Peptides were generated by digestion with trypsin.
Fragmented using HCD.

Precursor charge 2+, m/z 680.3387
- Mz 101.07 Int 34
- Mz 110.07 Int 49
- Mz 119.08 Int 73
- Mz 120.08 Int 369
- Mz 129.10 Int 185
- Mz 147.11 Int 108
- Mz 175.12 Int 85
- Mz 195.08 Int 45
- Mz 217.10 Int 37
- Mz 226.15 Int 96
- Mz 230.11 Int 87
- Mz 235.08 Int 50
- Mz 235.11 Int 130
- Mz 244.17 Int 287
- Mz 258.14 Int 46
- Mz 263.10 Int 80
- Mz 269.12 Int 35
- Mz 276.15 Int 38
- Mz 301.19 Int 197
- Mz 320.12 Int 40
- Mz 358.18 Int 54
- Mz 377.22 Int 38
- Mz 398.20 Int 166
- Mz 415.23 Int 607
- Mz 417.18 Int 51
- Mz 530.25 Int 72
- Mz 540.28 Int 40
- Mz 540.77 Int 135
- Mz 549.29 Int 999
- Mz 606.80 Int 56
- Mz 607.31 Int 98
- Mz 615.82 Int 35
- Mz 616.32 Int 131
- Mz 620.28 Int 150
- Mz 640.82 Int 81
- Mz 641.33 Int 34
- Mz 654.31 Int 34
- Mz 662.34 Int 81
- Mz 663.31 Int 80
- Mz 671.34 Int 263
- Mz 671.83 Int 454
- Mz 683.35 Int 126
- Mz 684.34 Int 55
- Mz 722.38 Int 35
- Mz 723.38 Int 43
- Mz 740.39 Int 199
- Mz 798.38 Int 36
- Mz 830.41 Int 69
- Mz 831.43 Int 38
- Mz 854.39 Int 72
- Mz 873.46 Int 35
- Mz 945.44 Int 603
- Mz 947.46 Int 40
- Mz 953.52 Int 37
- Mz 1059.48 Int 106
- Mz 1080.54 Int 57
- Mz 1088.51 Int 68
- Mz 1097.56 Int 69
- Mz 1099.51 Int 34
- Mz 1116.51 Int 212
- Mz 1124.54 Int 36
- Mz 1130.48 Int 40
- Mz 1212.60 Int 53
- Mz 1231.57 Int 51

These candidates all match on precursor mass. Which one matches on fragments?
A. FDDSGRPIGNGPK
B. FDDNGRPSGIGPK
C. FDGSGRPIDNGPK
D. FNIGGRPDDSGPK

Best fit: C

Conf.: 99%
Assigned peaks: 147.11 y1 | 244.17 y2 | 301.19 y3 | 415.23 y4 | 530.25 y5 | 740.39 y7 | 953.52 y9 | 1097.56 y11 | 549.29 y11²⁺ | 1212.60 y12 | 606.80 y12²⁺ | 263.10 b2 | 320.12 b3 | 620.28 b6 | 830.41 b8 | 945.44 b9 | 1059.48 b10 | 1116.51 b11 | 129.10 y1-H2O | 226.15 y2-H2O | 398.20 y4-NH3 | 722.38 y7-H2O | 723.38 y7-NH3 | 1080.54 y11-NH3 | 540.28 y11-H2O²⁺ | 540.77 y11-NH3²⁺ | 235.11 a2 | 1088.51 a11 | 671.34 prec-H2O²⁺ | 671.83 prec-NH3²⁺ | 269.12 internal NGP | 358.18 internal GSGR | 120.08 immonium F